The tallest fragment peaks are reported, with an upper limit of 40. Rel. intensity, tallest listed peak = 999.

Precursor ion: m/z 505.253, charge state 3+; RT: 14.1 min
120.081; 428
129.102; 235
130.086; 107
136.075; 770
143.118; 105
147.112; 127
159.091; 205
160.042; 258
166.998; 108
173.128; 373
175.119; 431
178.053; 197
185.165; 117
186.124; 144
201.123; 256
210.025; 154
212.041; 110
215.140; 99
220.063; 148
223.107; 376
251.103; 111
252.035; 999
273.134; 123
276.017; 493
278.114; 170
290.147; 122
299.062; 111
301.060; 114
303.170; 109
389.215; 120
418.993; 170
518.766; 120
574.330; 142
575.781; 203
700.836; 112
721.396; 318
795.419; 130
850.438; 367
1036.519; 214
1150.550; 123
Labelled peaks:
136.08,immonium Y
175.12,y1
120.08,immonium F
223.11,SY-CO internal
173.13,a2
850.44,y6
721.40,y5
201.12,b2
1036.52,y7
159.09,immonium W
575.78,y8++
278.11,YN internal
574.33,y4
1150.55,y8
290.15,y2
389.22,y3
518.77,y7++
700.84,y10++
251.10,SY internal
Assignment: LSYNWEFK(cam)VDR
Chance of being right: 90%
Theoretical neutral mass: 1512.7361 Da | Intensity explained: 54% | Backbone bonds with an ion: 10 of 10 | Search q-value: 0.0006 | Stretches of unproven order: none

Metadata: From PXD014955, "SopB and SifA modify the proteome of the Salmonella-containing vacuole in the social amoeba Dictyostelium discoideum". The study covers Dictyostelium discoideum and Salmonella enterica subsp. enterica serovar Typhimurium str. 14028S. The peptides result from digestion with trypsin. Spectra from Q Exactive, fragmentation method HCD.